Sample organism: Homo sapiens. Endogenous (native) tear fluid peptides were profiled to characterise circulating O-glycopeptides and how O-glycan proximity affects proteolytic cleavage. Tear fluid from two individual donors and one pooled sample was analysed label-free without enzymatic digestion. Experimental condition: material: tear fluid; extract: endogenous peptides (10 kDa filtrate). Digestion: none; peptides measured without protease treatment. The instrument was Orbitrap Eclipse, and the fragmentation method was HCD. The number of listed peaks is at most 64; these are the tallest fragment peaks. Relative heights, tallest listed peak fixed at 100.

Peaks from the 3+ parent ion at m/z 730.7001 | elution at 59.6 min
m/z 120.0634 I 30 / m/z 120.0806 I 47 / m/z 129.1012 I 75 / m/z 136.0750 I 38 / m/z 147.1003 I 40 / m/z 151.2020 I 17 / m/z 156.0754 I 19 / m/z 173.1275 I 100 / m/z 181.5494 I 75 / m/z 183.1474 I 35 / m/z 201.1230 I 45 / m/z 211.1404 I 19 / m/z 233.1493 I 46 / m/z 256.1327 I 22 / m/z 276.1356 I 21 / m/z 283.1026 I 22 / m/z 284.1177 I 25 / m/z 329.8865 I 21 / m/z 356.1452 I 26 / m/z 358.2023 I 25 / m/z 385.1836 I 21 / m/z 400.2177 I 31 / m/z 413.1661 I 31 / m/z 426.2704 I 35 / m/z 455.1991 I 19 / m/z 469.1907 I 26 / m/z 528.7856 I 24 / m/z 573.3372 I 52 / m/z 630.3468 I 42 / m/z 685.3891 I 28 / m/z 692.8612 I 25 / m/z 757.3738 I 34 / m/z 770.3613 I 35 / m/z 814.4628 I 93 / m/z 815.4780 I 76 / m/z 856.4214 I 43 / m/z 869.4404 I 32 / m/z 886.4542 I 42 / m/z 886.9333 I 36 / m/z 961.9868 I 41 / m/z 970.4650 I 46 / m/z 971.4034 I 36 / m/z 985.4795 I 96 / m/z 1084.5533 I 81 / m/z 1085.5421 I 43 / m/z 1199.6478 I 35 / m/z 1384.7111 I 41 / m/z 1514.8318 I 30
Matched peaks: [(120.06, "y1"), (233.15, "y2"), (426.27, "b4"), (573.34, "b5"), (985.48, "b9"), (1084.55, "b10"), (1384.71, "b13"), (692.86, "b13++"), (757.37, "b14++"), (970.47, "b19-H2O++"), (356.15, "internal PEE"), (400.22, "internal VNSV"), (413.17, "internal GPEE"), (120.08, "imm. F")]
Proposed peptides:
#1 KSPIFGPEEVNSVEGNSVSIT: 0.90
Mods: none
Calculated mass: 2189.0852 Da
Precursor error: -3.1 ppm
Matched intensity: 32%
Bonds covered: 8 of 20
From protein: Polymeric immunoglobulin receptor (PIGR, P01833)
Location: 19-39
Taxon: Homo sapiens
Measured neutral mass: 2189.078 Da